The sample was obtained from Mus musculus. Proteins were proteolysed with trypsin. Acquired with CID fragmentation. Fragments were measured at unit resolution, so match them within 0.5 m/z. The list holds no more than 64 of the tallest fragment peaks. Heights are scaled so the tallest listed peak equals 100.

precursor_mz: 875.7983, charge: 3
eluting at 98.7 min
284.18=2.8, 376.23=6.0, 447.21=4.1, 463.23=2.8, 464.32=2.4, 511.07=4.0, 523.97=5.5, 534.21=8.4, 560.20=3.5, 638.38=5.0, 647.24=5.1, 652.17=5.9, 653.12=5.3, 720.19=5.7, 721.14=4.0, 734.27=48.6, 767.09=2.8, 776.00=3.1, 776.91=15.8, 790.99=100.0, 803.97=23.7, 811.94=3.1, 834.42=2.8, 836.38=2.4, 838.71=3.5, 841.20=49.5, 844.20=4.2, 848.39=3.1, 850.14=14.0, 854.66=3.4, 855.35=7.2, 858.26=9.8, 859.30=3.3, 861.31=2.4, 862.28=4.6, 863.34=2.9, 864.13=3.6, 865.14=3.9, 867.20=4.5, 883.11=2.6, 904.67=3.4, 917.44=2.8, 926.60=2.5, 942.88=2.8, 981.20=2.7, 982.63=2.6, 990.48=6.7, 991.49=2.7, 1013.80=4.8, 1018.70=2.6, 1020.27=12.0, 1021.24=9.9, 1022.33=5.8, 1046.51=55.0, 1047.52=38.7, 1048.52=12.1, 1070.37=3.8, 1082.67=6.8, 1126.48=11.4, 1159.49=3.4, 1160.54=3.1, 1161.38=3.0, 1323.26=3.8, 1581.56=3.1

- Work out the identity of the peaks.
  376.23 (y1); 463.23 (y2); 534.21 (y3); 647.24 (y4); 862.28 (y6); 1046.51 (y8); 1159.49 (y9); 1020.27 (b6); 652.17 (b8²⁺); 838.71 (b11²⁺); 734.27 (b9²⁺ or b4-H2O); 863.34 (y6 M+1); 1021.24 (b6 M+1); 1047.52 (y8 M+1); 1160.54 (y9 M+1)

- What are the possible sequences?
  1. (+229.16)-MFLMMHPWYIPSSQLASK(+229.16) (0.99)